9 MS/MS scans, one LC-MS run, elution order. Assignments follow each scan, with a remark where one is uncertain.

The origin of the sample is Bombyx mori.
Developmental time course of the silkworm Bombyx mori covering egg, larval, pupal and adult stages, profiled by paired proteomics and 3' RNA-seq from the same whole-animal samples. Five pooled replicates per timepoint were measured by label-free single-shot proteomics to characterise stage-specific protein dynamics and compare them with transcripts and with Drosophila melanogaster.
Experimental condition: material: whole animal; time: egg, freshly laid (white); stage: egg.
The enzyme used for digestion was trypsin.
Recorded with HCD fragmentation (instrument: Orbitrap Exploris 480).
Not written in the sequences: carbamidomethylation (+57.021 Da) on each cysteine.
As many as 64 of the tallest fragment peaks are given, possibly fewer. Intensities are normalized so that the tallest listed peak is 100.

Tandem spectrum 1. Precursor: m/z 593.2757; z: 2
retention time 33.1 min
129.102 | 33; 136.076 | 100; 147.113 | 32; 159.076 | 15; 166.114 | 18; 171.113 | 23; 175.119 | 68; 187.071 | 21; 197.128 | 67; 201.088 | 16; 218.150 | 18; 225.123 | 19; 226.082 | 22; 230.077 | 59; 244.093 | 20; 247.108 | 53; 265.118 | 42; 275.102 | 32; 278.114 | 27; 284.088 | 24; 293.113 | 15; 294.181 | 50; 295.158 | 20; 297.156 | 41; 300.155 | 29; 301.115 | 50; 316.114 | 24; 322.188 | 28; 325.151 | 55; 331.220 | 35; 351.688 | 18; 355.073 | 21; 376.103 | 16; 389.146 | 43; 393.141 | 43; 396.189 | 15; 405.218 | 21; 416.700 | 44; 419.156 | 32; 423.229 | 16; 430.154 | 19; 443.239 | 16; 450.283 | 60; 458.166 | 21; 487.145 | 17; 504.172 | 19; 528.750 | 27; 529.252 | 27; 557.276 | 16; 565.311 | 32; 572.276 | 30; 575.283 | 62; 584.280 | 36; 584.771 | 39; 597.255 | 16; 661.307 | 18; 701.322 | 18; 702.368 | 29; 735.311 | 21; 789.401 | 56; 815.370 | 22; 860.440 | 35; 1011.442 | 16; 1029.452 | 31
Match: [Gln->pyro-Glu]-QIENEEERR (0.90)
From protein: MOSC domain-containing protein (692954, A0A8R2RB64)
Annotation:
175.119	y1
331.220	y2
295.158	y4^2
416.700	y6^2
225.123	b2
597.255	b5
1011.442	b8
443.239	y3-17
572.276	y4-17
701.322	y5-17
815.370	y6-17
529.252	y8-17^2
197.128	a2
584.280	prec-18^2
584.771	prec-17^2

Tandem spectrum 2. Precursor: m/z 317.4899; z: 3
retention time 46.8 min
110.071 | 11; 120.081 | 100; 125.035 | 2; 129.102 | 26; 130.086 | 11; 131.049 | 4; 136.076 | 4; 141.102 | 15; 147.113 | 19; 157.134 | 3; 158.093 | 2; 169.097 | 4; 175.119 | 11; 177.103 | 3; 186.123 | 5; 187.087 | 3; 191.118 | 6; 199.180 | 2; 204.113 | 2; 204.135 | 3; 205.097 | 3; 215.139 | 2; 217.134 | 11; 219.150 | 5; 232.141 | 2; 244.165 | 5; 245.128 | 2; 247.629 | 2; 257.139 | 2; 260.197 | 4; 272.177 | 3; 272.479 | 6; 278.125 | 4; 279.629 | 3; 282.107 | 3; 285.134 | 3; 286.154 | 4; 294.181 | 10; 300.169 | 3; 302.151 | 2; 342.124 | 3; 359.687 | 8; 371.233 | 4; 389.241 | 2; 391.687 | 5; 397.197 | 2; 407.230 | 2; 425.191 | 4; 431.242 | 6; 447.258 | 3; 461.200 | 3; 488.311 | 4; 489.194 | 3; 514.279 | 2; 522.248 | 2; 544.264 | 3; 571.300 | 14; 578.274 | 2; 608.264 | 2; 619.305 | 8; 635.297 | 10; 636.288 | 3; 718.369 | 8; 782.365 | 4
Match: APFGM[Oxidation]HFK (0.99)
Annotation:
147.113	y1
294.181	y2
431.242	y3
578.274	y4
635.297	y5
782.365	y6
391.687	y6^2
169.097	b2
129.102	y1-18
130.086	y1-17
514.279	y4-64
571.300	y5-64
718.369	y6-64
359.687	y6-64^2
141.102	a2
177.103	int. FG-28
205.097	int. FG
217.134	int. PF-28
245.128	int. PF
257.139	int. HF-28
285.134	int. HF
302.151	int. PFG
342.124	int. GM[Oxidation]H
489.194	int. FGM[Oxidation]H
110.071	H immonium
120.081	F immonium

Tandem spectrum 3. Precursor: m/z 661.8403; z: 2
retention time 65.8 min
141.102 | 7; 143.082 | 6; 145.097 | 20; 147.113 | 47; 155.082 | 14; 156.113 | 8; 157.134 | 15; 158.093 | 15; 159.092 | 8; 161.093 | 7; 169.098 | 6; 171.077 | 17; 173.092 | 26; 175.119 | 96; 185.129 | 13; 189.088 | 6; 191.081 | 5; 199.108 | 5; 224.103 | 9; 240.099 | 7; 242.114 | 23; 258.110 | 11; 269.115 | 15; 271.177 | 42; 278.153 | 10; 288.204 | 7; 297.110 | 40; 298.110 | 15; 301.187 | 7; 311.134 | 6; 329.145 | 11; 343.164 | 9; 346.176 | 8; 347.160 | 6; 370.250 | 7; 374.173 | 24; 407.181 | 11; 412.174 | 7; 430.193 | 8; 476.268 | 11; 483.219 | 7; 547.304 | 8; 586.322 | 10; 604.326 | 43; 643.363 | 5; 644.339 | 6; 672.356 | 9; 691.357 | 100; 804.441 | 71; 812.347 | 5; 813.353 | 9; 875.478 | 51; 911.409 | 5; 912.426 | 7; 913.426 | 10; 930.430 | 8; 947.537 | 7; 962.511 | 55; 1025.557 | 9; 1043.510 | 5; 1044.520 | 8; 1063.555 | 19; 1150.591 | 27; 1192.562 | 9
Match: ATSTSALSGAGMLR (0.99)
From protein: PX domain-containing protein (A0A8R2C8T5)
Annotation:
175.119	y1
288.204	y2
476.268	y4
547.304	y5
604.326	y6
691.357	y7
804.441	y8
875.478	y9
962.511	y10
1063.555	y11
1150.591	y12
173.092	b2
158.093	y1-17
271.177	y2-17
155.082	b2-18
242.114	b3-18
343.164	b4-18
430.193	b5-18
145.097	a2
157.134	int. AL-28
161.093	int. TS-28
171.077	int. TS-18
185.129	int. AL
189.088	int. TS

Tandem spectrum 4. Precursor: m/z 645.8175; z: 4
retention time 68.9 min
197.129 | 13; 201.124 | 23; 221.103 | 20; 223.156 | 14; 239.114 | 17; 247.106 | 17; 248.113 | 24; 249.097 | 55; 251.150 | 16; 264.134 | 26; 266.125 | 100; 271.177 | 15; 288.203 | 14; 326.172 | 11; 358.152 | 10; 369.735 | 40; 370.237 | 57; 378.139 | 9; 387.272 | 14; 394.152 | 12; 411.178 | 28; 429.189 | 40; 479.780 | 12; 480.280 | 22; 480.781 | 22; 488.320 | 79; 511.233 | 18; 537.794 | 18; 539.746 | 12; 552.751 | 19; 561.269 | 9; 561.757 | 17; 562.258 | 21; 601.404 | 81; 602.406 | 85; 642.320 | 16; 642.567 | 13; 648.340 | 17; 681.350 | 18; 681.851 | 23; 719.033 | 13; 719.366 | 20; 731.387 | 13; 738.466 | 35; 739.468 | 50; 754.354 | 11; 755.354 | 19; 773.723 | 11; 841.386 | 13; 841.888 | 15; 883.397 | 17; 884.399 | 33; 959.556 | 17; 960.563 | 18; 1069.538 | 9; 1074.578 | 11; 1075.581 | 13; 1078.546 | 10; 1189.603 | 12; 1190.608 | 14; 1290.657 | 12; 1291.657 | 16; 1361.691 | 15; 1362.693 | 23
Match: HQYPVEEHTVATDDGYHLTVLR (0.90)
From protein: Egg-specific protein (693022, Q17219)
Annotation:
288.203	y2
387.272	y3
488.320	y4
601.404	y5
738.466	y6
369.735	y6^2
479.780	y8^2
266.125	b2
429.189	b3
754.354	b6
883.397	b7
271.177	y2-17
248.113	b2-18
249.097	b2-17
411.178	b3-18
326.172	int. PVE
358.152	int. GYH

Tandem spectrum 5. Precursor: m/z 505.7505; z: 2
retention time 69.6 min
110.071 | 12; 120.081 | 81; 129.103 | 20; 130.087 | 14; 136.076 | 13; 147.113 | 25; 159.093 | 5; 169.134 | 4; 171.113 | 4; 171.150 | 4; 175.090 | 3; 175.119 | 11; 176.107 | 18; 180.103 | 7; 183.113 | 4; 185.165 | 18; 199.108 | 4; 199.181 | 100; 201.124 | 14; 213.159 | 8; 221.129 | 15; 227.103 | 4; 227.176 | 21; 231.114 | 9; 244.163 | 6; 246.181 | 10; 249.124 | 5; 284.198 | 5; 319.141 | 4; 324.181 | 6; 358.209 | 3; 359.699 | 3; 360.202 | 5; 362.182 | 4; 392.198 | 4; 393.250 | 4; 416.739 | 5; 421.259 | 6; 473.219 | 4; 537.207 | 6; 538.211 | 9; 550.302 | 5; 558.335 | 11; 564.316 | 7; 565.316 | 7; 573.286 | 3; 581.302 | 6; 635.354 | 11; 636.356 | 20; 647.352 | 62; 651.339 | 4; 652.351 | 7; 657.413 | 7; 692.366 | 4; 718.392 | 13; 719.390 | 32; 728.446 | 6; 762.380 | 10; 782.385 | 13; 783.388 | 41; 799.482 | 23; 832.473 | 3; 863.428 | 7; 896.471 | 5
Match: FTDPEVFR (0.99)
From protein: Serpin-20 (100272185, C0J8G9)
Annotation:
175.119	y1
421.259	y3
550.302	y4
647.352	y5
324.181	y5^2
762.380	y6
863.428	y7
249.124	b2
231.114	b2-18
221.129	a2
120.081	F immonium

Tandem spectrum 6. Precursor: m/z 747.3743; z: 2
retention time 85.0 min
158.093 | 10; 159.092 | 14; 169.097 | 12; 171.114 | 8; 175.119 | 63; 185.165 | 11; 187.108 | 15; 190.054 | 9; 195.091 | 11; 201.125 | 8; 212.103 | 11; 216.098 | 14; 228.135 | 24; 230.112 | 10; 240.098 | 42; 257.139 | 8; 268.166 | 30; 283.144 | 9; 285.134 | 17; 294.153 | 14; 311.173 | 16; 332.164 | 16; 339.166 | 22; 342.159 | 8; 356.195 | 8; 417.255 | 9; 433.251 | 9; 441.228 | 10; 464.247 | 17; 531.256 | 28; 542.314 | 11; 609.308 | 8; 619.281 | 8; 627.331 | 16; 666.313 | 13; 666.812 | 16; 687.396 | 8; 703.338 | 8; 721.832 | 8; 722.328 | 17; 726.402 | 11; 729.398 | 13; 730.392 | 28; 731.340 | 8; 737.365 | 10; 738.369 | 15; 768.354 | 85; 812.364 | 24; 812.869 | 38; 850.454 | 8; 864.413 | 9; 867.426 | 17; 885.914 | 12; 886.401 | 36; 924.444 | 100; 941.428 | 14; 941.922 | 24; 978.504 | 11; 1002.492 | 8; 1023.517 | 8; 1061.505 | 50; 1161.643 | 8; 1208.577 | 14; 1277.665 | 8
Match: VSVFHGVPAMYMR (0.99)
Annotation:
175.119	y1
768.354	y6
867.426	y7
924.444	y8
1061.505	y9
531.256	y9^2
1208.577	y10
187.108	b2
433.251	b4
627.331	b6
726.402	b7
158.093	y1-17
169.097	b2-18
268.166	b3-18
738.369	prec-18^2
257.139	int. FH-28
285.134	int. FH
342.159	int. FHG
441.228	int. VFHG

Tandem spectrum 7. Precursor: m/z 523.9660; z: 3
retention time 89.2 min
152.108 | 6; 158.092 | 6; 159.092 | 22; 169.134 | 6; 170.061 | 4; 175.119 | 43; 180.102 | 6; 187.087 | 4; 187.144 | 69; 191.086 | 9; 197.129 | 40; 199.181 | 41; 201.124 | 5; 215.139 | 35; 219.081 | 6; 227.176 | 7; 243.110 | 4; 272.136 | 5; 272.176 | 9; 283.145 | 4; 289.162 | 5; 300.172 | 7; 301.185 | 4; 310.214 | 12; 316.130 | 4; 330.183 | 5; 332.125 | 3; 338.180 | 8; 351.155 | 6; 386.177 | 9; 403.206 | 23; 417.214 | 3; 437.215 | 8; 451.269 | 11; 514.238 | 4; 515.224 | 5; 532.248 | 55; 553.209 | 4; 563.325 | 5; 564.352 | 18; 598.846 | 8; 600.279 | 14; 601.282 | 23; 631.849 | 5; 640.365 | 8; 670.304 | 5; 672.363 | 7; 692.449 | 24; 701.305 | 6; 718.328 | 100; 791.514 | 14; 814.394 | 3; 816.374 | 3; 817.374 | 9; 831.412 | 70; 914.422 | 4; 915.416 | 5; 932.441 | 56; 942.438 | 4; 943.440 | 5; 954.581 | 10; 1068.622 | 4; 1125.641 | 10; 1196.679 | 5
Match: LIM[Oxidation]AGNYVKIIYR (0.50) / LIM[Oxidation]AGNYVKLIYR (0.50)
These differ only by I and L, which have the same mass.
Annotation under the best match:
175.119	y1
338.180	y2
451.269	y3
564.352	y4
692.449	y5
791.514	y6
954.581	y7
1068.622	y8
1125.641	y9
563.325	y9^2
1196.679	y10
598.846	y10^2
672.363	y11^2
227.176	b2
158.092	y1-17
640.365	y11-64^2
310.214	b3-64
199.181	a2
243.110	int. AGN

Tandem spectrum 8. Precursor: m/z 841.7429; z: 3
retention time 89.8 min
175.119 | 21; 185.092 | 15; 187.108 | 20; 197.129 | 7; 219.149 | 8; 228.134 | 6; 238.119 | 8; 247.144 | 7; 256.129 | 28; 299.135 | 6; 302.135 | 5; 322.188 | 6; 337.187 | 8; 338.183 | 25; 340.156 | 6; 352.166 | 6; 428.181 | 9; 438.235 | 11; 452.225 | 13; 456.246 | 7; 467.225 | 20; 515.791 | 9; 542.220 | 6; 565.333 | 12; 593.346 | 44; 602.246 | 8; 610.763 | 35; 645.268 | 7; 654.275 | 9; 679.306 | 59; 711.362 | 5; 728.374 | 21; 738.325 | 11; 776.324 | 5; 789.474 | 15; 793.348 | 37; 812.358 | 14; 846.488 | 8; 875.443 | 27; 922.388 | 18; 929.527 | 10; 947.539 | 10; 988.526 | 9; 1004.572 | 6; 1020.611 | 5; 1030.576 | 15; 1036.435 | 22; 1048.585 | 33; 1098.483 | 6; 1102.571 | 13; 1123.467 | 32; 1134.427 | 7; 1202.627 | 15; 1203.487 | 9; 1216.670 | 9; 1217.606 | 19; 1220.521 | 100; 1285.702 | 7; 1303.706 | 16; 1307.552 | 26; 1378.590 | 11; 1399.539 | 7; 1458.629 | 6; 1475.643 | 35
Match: KFFGLPVGTTPASPSNENPDEYR (0.99)
From protein: Transferrin (692564, O97158)
Annotation:
175.119	y1
338.183	y2
467.225	y3
679.306	y5
340.156	y5^2
793.348	y6
922.388	y7
1036.435	y8
1123.467	y9
1220.521	y10
610.763	y10^2
1307.552	y11
654.275	y11^2
1378.590	y12
1475.643	y13
738.325	y13^2
593.346	b5
789.474	b7
846.488	b8
947.539	b9
1048.585	b10
1216.670	b12
1303.706	b13
776.324	y6-17
1203.487	y10-17
602.246	y10-17^2
645.268	y11-18^2
1458.629	y13-17
337.187	b6-17^2
929.527	b9-18
1030.576	b10-18
515.791	b10-18^2
1285.702	b13-18
185.092	int. SP
197.129	int. PV
238.119	int. PAS-18
256.129	int. PAS
299.135	int. PSN
352.166	int. FFG
428.181	int. PSNE
456.246	int. PVGTT
542.220	int. PSNEN

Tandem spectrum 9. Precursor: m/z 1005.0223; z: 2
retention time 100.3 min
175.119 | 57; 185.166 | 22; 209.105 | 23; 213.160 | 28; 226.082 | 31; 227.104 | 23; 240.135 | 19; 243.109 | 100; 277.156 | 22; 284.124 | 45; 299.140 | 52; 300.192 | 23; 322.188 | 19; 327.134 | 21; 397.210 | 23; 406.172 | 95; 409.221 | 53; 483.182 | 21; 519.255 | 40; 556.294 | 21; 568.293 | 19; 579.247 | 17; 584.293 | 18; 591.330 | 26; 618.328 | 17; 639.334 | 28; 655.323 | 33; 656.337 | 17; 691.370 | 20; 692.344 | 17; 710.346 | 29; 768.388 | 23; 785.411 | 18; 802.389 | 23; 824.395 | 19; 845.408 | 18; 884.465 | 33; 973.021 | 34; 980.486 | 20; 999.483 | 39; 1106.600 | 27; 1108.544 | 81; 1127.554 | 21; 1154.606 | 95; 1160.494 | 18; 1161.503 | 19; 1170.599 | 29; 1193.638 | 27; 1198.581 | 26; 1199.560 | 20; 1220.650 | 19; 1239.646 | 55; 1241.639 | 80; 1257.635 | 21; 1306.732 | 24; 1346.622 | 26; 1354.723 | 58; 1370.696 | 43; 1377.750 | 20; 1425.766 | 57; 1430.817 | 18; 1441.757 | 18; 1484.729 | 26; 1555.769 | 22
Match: IVSM[Oxidation]HALSPIVYMNYVR (0.98)
From protein: Egg-specific protein (693022, Q17219)
Annotation:
175.119	y1
845.408	y6
1154.606	y9
1241.639	y10
1354.723	y11
1425.766	y12
213.160	b2
300.192	b3
584.293	b5
655.323	b6
591.330	b6-64
1555.769	b14-17
185.166	a2
556.294	a5
973.021	prec-64^2
322.188	int. HAL
409.221	int. HALS